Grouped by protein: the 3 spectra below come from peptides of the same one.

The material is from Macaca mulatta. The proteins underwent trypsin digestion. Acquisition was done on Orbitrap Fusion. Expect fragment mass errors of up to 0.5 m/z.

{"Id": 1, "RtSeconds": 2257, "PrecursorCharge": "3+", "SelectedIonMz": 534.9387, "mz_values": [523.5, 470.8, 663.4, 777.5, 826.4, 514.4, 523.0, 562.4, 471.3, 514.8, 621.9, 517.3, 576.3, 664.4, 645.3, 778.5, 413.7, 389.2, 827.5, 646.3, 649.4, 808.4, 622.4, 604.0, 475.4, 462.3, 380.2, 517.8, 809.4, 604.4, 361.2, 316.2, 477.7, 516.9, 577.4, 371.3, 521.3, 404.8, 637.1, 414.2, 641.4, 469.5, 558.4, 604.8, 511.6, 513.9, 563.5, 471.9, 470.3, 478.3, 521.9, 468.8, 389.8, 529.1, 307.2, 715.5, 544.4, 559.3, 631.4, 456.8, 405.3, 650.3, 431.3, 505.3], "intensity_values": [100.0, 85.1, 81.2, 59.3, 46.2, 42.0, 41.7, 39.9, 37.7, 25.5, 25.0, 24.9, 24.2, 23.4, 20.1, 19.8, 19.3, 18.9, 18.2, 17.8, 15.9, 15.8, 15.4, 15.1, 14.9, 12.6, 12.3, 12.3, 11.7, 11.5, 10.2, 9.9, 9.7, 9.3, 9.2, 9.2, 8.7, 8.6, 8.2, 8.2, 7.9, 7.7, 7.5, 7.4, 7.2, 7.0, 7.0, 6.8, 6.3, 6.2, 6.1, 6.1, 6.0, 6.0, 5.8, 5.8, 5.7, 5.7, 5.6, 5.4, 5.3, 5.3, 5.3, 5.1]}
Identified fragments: 361.2 = y3, 462.3 = y4, 576.3 = y5, 663.4 = y6, 826.4 = y7, 413.7 = y7^2, 477.7 = y8^2, 521.3 = y9^2, 475.4 = b2, 562.4 = b3, 649.4 = b4, 777.5 = b5, 470.8 = b6^2, 514.4 = b7^2, 558.4 = y5-18, 544.4 = b3-18, 631.4 = b4-18, 505.3 = b7-18^2, 641.4 = b10-18^2, 563.5 = b3 isotope, 577.4 = y5 isotope, 664.4 = y6 isotope, 778.5 = b5 isotope, 827.5 = y7 isotope
Potential peptides: {"[+304.2071]-GISSQYSNTGER": 0.99}

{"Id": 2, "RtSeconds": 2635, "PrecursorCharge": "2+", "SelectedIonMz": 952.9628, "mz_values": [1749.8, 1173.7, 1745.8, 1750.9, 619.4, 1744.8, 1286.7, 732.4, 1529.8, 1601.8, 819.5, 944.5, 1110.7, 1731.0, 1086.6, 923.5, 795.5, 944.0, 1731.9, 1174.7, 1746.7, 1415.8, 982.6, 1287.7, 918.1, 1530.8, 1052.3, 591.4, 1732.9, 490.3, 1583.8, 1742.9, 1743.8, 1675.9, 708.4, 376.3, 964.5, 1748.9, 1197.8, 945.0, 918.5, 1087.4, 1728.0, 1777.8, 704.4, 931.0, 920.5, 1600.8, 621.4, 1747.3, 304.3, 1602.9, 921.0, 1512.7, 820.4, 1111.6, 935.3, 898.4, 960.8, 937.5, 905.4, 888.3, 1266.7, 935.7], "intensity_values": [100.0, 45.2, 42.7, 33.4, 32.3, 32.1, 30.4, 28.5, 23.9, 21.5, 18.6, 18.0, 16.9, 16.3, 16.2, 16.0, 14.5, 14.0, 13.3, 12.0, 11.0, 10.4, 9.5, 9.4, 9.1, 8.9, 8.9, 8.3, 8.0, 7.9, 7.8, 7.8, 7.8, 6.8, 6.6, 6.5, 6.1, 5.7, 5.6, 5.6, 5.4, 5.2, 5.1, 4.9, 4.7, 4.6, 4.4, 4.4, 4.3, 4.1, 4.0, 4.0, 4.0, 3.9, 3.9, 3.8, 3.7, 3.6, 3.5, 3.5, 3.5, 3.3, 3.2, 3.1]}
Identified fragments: 304.3 = y2, 621.4 = y5, 708.4 = y6, 795.5 = y7, 923.5 = y8, 1086.6 = y9, 1173.7 = y10, 1286.7 = y11, 1415.8 = y12, 1529.8 = y13, 376.3 = b1, 490.3 = b2, 619.4 = b3, 732.4 = b4, 819.5 = b5, 982.6 = b6, 1110.7 = b7, 1197.8 = b8, 1601.8 = b12, 1731.0 = b13, 905.4 = y8-18, 1512.7 = y13-17, 964.5 = b6-18, 1266.7 = b9-18, 1583.8 = b12-18, 591.4 = a3, 704.4 = a4, 944.0 = parent-18^2, 820.4 = b5 isotope, 1087.4 = y9 isotope, 1111.6 = b7 isotope, 1174.7 = y10 isotope, 1287.7 = y11 isotope, 1530.8 = y13 isotope, 1602.9 = b12 isotope, 1731.9 = b13 isotope
Potential peptides: {"[+304.2071]-ANEISYQSSSTEER": 0.99}

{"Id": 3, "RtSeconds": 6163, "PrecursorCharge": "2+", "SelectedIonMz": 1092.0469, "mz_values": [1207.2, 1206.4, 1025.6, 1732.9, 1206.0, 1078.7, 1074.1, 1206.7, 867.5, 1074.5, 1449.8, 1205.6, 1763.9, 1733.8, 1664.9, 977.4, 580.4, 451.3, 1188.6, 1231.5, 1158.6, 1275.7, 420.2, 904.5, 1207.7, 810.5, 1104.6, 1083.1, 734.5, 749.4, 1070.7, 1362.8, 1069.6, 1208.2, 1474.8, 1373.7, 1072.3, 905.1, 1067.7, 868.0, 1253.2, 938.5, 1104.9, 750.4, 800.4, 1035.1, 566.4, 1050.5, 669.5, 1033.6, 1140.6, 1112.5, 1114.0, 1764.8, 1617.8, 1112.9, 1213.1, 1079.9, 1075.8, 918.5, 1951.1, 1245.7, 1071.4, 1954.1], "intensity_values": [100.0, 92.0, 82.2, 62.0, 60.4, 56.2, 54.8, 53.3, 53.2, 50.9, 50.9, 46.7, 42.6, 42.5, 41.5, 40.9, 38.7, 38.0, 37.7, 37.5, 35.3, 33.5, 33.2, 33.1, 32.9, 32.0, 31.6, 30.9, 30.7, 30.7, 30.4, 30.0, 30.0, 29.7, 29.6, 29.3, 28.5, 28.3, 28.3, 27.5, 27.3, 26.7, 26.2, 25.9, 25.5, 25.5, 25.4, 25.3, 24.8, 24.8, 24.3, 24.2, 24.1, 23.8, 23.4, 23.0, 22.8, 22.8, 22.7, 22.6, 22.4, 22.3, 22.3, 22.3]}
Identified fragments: 451.3 = y1, 580.4 = y2, 810.5 = y4, 938.5 = y5, 1025.6 = y6, 1188.6 = y7, 1275.7 = y8, 1362.8 = y9, 1449.8 = y10, 1664.9 = y12, 1763.9 = y13, 420.2 = b1, 734.5 = b4, 1158.6 = b8, 1245.7 = b9, 1373.7 = b10, 1474.8 = b11, 1732.9 = b13, 1140.6 = b8-18, 1083.1 = parent-18^2, 1733.8 = b13 isotope, 1764.8 = y13 isotope
Potential peptides: {"[+304.2071]-DVSQSSSYSQTEEK[+304.2071]": 0.99}

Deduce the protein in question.
Semenogelin II (A0A5F8AN13).

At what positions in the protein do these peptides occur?
GISSQYSNTGER (148-159), ANEISYQSSSTEER (337-350), DVSQSSSYSQTEEK (542-555).

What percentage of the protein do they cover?
5%, that is 40 of 756 residues.